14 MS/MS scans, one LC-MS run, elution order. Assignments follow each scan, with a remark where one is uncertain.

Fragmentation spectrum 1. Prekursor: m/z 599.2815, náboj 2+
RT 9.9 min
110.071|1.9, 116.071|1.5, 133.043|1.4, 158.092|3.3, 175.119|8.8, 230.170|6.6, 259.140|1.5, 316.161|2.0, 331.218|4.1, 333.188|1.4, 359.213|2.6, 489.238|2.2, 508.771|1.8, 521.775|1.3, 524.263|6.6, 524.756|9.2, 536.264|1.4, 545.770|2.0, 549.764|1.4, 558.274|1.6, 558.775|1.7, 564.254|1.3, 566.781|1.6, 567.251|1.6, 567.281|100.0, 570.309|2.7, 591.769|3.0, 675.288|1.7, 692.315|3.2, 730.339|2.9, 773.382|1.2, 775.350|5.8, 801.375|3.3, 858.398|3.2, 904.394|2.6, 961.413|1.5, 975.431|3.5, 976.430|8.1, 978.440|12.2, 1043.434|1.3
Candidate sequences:
1. (tmt)-EM(ox)QC(cam)AGTR (probable, 90%)
Theoretical neutral mass: 1196.5481 Da
Precursor error: +0.3 ppm
Protein: Complement factor I (Cfi, Q61129)
Residues: 527-534
Fragment assignments: 133.04 (C(cam) immonium), 158.09 (y(1)-NH3), 175.12 (y(1)), 230.17 (whole tag), 259.14 (y(2)-NH3), 316.16 (y(3)-NH3), 331.22 (a(1)), 333.19 (y(3)), 359.21 (b(1)), 564.25 (y(5)), 567.28 (precursor-CH4SO^2), 570.31 (b(3)-CH4SO), 675.29 (y(6)-NH3), 692.32 (y(6)), 730.34 (b(4)-CH4SO), 775.35 (y(7)-CH4SO), 801.38 (b(5)-CH4SO), 858.40 (b(6)-CH4SO)

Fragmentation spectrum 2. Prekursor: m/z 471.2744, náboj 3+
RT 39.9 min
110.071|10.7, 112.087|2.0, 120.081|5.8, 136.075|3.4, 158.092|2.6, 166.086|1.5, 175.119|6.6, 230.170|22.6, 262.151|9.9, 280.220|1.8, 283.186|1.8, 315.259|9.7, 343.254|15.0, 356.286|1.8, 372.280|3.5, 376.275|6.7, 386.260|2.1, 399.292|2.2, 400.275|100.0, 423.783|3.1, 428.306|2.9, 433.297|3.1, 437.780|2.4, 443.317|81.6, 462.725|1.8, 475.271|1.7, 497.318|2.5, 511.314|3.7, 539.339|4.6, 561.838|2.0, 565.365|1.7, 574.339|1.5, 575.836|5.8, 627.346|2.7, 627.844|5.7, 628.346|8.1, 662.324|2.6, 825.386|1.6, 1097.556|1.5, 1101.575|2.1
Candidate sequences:
1. (tmt)-K(tmt)TWFESR (probable, 90%)
Theoretical neutral mass: 1410.8025 Da
Precursor error: -0.8 ppm
Protein: Macrophage mannose receptor 1 (Mrc1, Q61830)
Residues: 671-677
Fragment assignments: 112.09 (R-NH3 immonium), 120.08 (F immonium), 158.09 (y(1)-NH3), 175.12 (y(1)), 230.17 (whole tag), 262.15 (y(2)), 437.78 (b(3)^2), 511.31 (b(4)^2), 575.84 (b(5)^2), 825.39 (y(6))

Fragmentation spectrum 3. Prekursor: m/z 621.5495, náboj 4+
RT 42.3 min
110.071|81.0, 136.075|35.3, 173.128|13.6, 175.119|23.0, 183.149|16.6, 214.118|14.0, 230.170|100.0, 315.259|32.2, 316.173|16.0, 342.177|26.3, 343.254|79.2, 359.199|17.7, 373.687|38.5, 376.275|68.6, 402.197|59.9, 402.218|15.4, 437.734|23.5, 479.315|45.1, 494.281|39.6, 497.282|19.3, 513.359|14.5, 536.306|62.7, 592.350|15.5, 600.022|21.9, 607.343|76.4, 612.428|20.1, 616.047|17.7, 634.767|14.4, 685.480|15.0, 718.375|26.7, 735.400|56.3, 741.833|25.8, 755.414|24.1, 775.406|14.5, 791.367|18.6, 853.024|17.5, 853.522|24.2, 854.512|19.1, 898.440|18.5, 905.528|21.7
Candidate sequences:
1. (tmt)-TYHDGVVTINMMC(cam)AESNRR (probable, 90%)
Theoretical neutral mass: 2482.1718 Da
Precursor error: -1.2 ppm
Protein: Complement factor D (Cfd, P03953)
Residues: 184-202
Fragment assignments: 110.07 (H immonium), 136.08 (Y immonium), 175.12 (y(1)), 230.17 (whole tag), 316.17 (b(3)^2), 373.69 (b(4)^2), 402.20 (b(5)^2), 494.28 (b(2)), 634.77 (y(10)^2), 741.83 (y(12)^2), 791.37 (y(13)^2)

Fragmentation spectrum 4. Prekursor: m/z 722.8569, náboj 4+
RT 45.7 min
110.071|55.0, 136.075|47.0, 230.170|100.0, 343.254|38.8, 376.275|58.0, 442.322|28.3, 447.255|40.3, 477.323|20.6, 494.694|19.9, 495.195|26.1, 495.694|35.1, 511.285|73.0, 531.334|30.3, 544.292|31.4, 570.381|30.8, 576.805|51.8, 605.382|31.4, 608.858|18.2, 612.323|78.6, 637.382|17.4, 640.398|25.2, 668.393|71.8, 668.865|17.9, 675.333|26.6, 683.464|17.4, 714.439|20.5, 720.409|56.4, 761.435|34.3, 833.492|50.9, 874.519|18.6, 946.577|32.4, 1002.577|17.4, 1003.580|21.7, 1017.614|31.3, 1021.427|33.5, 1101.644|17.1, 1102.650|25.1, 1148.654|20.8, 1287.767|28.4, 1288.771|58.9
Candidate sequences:
1. (tmt)-GQEMC(cam)ADYSENTFTEYK(tmt)K(tmt) (probable, 90%)
Theoretical neutral mass: 2887.3977 Da
Precursor error: +0.3 ppm
Protein: Vitamin D-binding protein (Gc, P21614)
Residues: 403-420
Fragment assignments: 136.08 (Y immonium), 230.17 (whole tag), 376.28 (y(1)), 544.29 (b(3)), 637.38 (y(6)^2), 675.33 (b(4)), 1021.43 (b(7))
Looks chimeric with: (tmt)-TLSHPQQMALLDQTK(tmt), charge 3, m/z 723.74; its peaks: 477.32 (y(2)), 531.33 (b(3)), 605.38 (y(3)), 668.39 (b(4)), 720.41 (y(4)), 833.49 (y(5)), 946.58 (y(6)), 1017.61 (y(7)), 1148.65 (y(8))

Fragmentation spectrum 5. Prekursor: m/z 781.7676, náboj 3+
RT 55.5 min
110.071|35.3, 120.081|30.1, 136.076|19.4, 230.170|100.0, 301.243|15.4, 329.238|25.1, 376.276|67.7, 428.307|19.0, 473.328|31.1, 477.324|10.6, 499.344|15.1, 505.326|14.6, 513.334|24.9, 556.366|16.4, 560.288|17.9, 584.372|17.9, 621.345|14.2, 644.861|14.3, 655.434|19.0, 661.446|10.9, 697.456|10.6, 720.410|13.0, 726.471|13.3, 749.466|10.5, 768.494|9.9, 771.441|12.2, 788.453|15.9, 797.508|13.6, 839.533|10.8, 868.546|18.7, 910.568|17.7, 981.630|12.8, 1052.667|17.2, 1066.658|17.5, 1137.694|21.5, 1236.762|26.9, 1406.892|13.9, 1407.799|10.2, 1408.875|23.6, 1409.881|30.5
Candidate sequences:
1. (tmt)-GHFQNTEFHELISVVK(tmt) (possible, 60%)
Fragment assignments: 110.07 (H immonium), 120.08 (F immonium), 230.17 (whole tag), 376.28 (y(1)), 661.45 (y(4))

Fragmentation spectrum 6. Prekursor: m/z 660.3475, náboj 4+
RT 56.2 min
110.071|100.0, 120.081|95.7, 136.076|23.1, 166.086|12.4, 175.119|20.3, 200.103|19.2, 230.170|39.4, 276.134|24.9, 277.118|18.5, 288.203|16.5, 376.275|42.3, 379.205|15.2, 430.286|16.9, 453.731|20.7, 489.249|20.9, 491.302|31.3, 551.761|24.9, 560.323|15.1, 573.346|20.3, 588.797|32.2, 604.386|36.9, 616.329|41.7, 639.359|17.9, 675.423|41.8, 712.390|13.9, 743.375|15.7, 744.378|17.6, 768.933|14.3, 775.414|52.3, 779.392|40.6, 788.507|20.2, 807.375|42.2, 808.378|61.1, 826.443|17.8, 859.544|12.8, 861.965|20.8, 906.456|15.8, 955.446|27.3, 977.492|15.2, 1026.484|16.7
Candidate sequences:
1. (tmt)-WAEYHADIYDK(tmt)VSGELQR (probable, 90%)
Theoretical neutral mass: 2637.3593 Da
Precursor error: +0.6 ppm
Protein: 14 kDa phosphohistidine phosphatase (Phpt1, Q9DAK9)
Residues: 48-65
Fragment assignments: 110.07 (H immonium), 136.08 (Y immonium), 175.12 (y(1)), 230.17 (whole tag), 551.76 (b(7)^2), 573.35 (y(8)^2), 616.33 (b(3)), 712.39 (y(10)^2), 768.93 (y(11)^2), 779.39 (b(4)), 826.44 (y(12)^2), 861.97 (y(13)^2)

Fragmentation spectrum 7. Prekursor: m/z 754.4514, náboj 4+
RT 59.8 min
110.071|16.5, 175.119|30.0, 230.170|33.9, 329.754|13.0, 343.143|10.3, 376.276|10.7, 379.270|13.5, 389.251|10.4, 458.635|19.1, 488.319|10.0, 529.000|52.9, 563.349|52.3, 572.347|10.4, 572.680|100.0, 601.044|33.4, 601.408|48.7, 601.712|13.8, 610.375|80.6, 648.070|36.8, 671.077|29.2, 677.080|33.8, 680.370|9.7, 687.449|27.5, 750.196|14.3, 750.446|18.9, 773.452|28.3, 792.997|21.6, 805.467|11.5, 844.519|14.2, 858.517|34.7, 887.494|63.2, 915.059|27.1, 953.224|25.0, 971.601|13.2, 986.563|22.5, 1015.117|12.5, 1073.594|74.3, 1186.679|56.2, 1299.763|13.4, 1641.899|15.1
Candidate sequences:
1. (tmt)-K(tmt)VAGMAK(tmt)PNMIISVNGDLVTIR (confident, 99%)
Theoretical neutral mass: 3013.7753 Da
Precursor error: +0.4 ppm
Protein: Fatty acid-binding protein, adipocyte (Fabp4, P04117)
Residues: 32-53
Fragment assignments: 175.12 (y(1)), 230.17 (whole tag), 343.14 (PNM internal), 379.27 (b(3)^2), 389.25 (y(3)), 458.64 (b(7)^3), 488.32 (y(4)), 529.00 (b(9)^3), 572.68 (b(10)^3), 601.41 (y(5)), 610.38 (b(11)^3), 648.07 (b(12)^3), 677.08 (b(13)^3), 687.45 (b(7)^2), 750.20 (precursor-NH3^4), 750.45 (precursor-NH3^4 13C), 773.45 (y(7)), 793.00 (b(9)^2), 805.47 (b(17)^3), 858.52 (b(10)^2), 887.49 (y(8)), 915.06 (b(11)^2), 971.60 (b(12)^2), 986.56 (y(9)), 1015.12 (b(13)^2), 1073.59 (y(10)), 1186.68 (y(11)), 1299.76 (y(12)), 1641.90 (y(15))

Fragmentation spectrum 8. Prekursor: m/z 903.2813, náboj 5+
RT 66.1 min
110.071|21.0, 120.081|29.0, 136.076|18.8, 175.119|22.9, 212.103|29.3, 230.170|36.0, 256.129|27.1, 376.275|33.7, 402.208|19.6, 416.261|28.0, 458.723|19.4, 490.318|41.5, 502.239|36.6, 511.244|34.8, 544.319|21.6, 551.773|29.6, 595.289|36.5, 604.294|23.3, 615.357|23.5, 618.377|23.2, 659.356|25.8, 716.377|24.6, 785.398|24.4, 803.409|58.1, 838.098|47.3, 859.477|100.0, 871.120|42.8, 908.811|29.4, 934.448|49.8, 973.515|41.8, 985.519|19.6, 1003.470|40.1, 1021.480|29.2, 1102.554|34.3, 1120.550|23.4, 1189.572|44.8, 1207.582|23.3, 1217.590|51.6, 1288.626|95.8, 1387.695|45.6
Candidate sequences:
1. (tmt)-AGSTALYWAC(cam)HGGHK(tmt)DIVEVLFTQPNVELNQQNK(tmt) (possible, 60%)
Fragment assignments: 110.07 (H immonium), 120.08 (F immonium), 136.08 (Y immonium), 230.17 (whole tag), 376.28 (y(1)), 490.32 (y(2)), 618.38 (y(3)), 838.10 (b(19)^3), 871.12 (b(20)^3), 908.81 (b(21)^3)

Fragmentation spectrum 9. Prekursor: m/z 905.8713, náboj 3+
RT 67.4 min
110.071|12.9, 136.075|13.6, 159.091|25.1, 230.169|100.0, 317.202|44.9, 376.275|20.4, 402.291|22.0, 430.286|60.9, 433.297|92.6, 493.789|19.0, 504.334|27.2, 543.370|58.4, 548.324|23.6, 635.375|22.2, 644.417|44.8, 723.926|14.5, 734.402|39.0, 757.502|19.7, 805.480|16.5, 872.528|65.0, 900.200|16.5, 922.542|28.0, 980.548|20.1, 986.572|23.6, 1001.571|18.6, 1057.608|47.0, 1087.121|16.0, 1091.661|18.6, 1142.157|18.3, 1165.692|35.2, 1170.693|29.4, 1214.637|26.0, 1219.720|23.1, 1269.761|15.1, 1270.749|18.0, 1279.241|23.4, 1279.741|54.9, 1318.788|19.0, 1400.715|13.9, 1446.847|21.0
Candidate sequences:
1. (tmt)-SIITLDGGALVQVQK(tmt)WDGK(tmt) (confident, 99%)
Theoretical neutral mass: 2714.5939 Da
Precursor error: -0.7 ppm
Protein: Fatty acid-binding protein, adipocyte (Fabp4, P04117)
Residues: 83-101
Fragment assignments: 159.09 (W immonium), 230.17 (whole tag), 317.20 (b(1)), 376.28 (y(1)), 402.29 (a(2)), 430.29 (b(2)), 433.30 (y(2)), 543.37 (b(3)), 548.32 (y(3)), 644.42 (b(4)), 723.93 (y(8)^2), 734.40 (y(4)), 757.50 (b(5)), 872.53 (b(6)), 900.20 (precursor-NH3^3), 922.54 (y(13)^2), 986.57 (b(8)), 1057.61 (b(9)), 1087.12 (y(16)^2), 1091.66 (y(5)), 1142.16 (b(17)^2), 1170.69 (b(10)), 1219.72 (y(6)), 1269.76 (b(11)), 1318.79 (y(7)), 1446.85 (y(8))

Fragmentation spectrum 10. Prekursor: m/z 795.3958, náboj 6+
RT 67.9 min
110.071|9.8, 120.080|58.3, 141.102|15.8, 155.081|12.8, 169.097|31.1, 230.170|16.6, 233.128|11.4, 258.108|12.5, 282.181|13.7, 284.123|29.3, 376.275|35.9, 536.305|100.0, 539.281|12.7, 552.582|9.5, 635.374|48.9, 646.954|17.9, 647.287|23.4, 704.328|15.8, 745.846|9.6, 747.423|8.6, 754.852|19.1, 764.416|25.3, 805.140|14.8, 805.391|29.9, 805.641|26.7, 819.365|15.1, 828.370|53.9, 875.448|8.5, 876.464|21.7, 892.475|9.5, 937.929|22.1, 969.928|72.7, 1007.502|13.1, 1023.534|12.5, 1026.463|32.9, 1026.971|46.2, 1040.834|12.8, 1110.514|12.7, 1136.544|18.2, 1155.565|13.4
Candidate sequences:
1. (tmt)-LFQEEFPGIPYPPDAAVEC(cam)HRGEC(cam)QSEGVLFFQGNRK(tmt) (possible, 60%)
Fragment assignments: 110.07 (H immonium), 120.08 (F immonium), 230.17 (whole tag), 376.28 (y(1)), 747.42 (b(4)), 876.46 (b(5)), 1023.53 (b(6)), 1040.83 (y(25)^3)
Looks chimeric with: (tmt)-AHC(cam)LSEVEHDTM(ox)PADLPAIAADFVEDQEVC(cam)K(tmt), charge 5, m/z 795.18; its peaks: 536.31 (y(2)), 635.37 (y(3)), 764.42 (y(4)), 892.48 (y(5)), 1007.50 (y(6)), 1136.54 (y(7)), 1155.57 (b(8))

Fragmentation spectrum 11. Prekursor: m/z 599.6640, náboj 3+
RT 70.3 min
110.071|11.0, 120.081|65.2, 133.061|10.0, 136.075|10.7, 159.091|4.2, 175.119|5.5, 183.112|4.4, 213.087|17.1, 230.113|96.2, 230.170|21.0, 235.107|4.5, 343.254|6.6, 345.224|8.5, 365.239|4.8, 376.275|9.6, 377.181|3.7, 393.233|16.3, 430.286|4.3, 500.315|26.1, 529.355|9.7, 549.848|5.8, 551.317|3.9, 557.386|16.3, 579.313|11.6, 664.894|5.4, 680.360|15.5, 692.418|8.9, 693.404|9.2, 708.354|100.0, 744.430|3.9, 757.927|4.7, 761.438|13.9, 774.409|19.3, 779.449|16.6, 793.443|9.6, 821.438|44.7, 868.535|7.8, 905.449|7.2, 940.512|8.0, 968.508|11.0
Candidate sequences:
1. (tmt)-ISVYSIMGGSIDGLR (confident, 99%)
Theoretical neutral mass: 1795.9705 Da
Precursor error: -0.2 ppm
Protein: Protein transport protein Sec31A (Sec31a, Q3UPL0)
Residues: 328-342
Fragment assignments: 136.08 (Y immonium), 175.12 (y(1)), 230.17 (whole tag), 343.25 (b(1)), 345.22 (y(3)), 430.29 (b(2)), 529.36 (b(3)), 692.42 (b(4)), 761.44 (b(5)-H2O), 774.41 (y(8)), 779.45 (b(5)), 905.45 (y(9))

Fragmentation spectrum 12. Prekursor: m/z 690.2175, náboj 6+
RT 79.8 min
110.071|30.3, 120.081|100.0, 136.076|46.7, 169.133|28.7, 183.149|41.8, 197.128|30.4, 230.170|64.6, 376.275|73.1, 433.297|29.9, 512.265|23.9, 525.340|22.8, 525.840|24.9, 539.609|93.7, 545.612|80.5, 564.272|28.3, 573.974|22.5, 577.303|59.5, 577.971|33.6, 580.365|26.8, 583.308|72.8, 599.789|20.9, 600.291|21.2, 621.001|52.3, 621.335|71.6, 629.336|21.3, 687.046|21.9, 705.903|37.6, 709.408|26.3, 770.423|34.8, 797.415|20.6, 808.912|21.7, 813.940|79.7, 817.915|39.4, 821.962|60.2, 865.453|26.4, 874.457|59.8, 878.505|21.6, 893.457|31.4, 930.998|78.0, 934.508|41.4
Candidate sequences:
1. (tmt)-AMESHK(tmt)DEFTIIPVLVGALSESK(tmt)EQEFGK(tmt) (probable, 90%)
Theoretical neutral mass: 4135.2687 Da
Precursor error: -1.8 ppm
Protein: Protein MEMO1 (Memo1, Q91VH6)
Residues: 143-171
Fragment assignments: 110.07 (H immonium), 120.08 (F immonium), 169.13 (PV-CO internal), 197.13 (PV internal), 230.17 (whole tag), 376.28 (y(1)), 433.30 (y(2)), 545.61 (b(10)^3), 580.37 (y(3)), 583.31 (b(11)^3), 621.00 (b(12)^3), 621.34 (b(12)^3 13C), 629.34 (b(7)^2), 705.90 (y(8)^2), 709.41 (y(4)), 770.42 (y(9)^2), 808.91 (b(10)-H2O^2), 813.94 (y(10)^2), 817.92 (b(10)^2), 865.45 (b(11)-H2O^2), 874.46 (b(11)^2), 931.00 (b(12)^2), 934.51 (y(13)^2)

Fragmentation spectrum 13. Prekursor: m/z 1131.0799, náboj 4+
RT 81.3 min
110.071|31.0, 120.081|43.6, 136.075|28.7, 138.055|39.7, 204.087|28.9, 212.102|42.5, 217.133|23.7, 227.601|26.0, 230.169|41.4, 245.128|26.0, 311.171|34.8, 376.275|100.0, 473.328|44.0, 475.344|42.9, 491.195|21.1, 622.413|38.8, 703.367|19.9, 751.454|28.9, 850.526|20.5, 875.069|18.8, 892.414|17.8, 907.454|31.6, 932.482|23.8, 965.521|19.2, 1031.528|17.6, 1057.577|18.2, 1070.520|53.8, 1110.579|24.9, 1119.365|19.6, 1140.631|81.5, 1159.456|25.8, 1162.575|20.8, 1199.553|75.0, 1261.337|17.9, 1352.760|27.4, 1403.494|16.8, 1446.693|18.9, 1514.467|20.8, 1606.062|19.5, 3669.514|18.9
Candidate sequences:
1. (tmt)-MNEVGFYEPFMDEPNVIPNK(tmt)PYTEEELVEFVK(tmt) (probable, 90%)
Theoretical neutral mass: 4520.2780 Da
Precursor error: +2.8 ppm
Protein: Calsequestrin-2 (Casq2, O09161)
Residues: 211-242
Fragment assignments: 120.08 (F immonium), 136.08 (Y immonium), 212.10 (PN internal), 217.13 (PF-CO internal), 230.17 (whole tag), 245.13 (PF internal), 311.17 (PNV internal), 376.28 (y(1)), 475.34 (y(2)), 491.20 (PFMD internal), 622.41 (y(3)), 703.37 (b(4)), 751.45 (y(4)), 850.53 (y(5)), 907.45 (b(6)), 1070.52 (b(7)), 1140.63 (y(15)^2), 1199.55 (b(8))

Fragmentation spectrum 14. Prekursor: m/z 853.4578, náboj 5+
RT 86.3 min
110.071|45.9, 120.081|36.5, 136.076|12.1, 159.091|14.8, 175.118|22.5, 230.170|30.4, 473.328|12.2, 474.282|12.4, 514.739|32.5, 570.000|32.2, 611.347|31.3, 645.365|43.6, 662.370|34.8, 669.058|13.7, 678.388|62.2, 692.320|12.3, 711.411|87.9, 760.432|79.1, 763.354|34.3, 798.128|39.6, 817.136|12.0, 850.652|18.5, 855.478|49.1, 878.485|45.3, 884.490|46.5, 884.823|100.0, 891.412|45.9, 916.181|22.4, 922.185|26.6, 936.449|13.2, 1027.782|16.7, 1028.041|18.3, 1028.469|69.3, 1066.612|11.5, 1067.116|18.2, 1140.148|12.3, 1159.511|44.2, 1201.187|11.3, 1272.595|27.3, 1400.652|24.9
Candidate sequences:
1. (tmt)-FVADSK(tmt)DK(tmt)EPEVVFIGDSLVQLMHQC(cam)EIWR (confident, 99%)
Theoretical neutral mass: 4262.2477 Da
Precursor error: +1.2 ppm
Protein: Platelet-activating factor acetylhydrolase IB subunit alpha1 (Pafah1b3, Q61205)
Residues: 31-60
Fragment assignments: 110.07 (H immonium), 120.08 (F immonium), 159.09 (W immonium), 175.12 (y(1)), 230.17 (whole tag), 474.28 (y(3)), 514.74 (y(7)^2), 570.00 (b(9)^3), 611.35 (b(7)^2), 645.37 (b(11)^3), 662.37 (b(4)), 678.39 (b(12)^3), 692.32 (y(10)-NH3^2), 711.41 (b(13)^3), 760.43 (b(14)^3), 763.35 (y(5)), 798.13 (b(15)^3), 817.14 (b(16)^3), 855.48 (b(17)^3), 884.49 (b(18)^3), 884.82 (b(18)^3 13C), 891.41 (y(6)), 922.19 (b(19)^3), 936.45 (y(15)^2), 1028.47 (y(7)), 1066.61 (b(13)^2), 1067.12 (b(13)^2 13C), 1140.15 (b(14)^2), 1159.51 (y(8)), 1272.60 (y(9)), 1400.65 (y(10))

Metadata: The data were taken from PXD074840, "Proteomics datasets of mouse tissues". The analysed material came from Mus musculus. Tissue-resolved proteome and N-glycoproteome atlas of adult male and female C57BL/6N mice across many tissues. Each tissue was analysed as a TMT 11-plex set of five males and five females plus a pooled reference. Protein digestion was performed with trypsin. Acquired on Orbitrap Exploris 240 with HCD.